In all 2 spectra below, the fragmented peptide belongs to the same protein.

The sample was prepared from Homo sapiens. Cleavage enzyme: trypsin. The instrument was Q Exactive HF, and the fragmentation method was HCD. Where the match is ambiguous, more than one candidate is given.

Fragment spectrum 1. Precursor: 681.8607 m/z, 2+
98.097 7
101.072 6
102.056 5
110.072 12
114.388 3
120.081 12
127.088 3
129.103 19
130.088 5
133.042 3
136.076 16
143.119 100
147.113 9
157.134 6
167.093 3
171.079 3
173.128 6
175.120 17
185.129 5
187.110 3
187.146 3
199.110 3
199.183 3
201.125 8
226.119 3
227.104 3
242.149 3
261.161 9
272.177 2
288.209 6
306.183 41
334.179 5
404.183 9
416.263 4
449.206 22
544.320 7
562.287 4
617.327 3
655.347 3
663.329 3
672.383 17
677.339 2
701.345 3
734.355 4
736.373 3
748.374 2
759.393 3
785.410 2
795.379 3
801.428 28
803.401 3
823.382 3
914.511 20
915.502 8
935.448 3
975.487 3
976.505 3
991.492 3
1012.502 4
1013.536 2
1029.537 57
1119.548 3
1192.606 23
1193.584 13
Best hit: (+57.02)-LYDIEQQQIR
Confidence: 85%
Alternative assignments: none of these [15%]
Assigned peaks: 101.072 imm Q, 102.056 imm E, 136.076 imm Y, 143.119 a1, 175.120 y1, 242.149 internal QI, 288.209 y2, 306.183 a2, 334.179 b2, 416.263 y3, 449.206 b3, 544.320 y4, 562.287 b4, 655.347 y5-17, 672.383 y5, 801.428 y6, 914.511 y7, 1012.502 y8-17, 1029.537 y8, 1192.606 y9

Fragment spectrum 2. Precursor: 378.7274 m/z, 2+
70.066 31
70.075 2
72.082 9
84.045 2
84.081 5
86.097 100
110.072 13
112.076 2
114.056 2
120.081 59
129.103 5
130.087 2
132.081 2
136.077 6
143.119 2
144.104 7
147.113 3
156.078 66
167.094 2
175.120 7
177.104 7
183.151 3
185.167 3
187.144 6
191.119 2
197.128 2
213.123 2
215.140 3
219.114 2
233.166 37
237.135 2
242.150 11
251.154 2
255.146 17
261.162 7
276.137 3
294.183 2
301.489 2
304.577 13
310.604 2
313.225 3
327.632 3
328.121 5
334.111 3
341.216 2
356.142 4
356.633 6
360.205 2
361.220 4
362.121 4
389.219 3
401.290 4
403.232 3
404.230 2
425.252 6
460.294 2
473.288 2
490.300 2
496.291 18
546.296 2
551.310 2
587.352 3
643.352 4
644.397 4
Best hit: LFAGLVH
Confidence: 98%
Assigned peaks: 72.082 imm V, 86.097 imm L/I, 110.072 imm H, 120.081 imm F, 156.078 y1, 191.119 internal FA-28, 219.114 internal FA, 233.166 a2, 237.135 y2-18, 242.150 internal AGL, 255.146 y2, 261.162 b2, 276.137 internal FAG, 389.219 b4, 425.252 y4, 496.291 y5, 643.352 y6

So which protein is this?
Lambda-crystallin homolog (CRYL1, Q9Y2S2).

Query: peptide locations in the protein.
LYDIEQQQIR (34-43), LFAGLVH (131-137).

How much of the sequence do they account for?
17/319 residues (5%).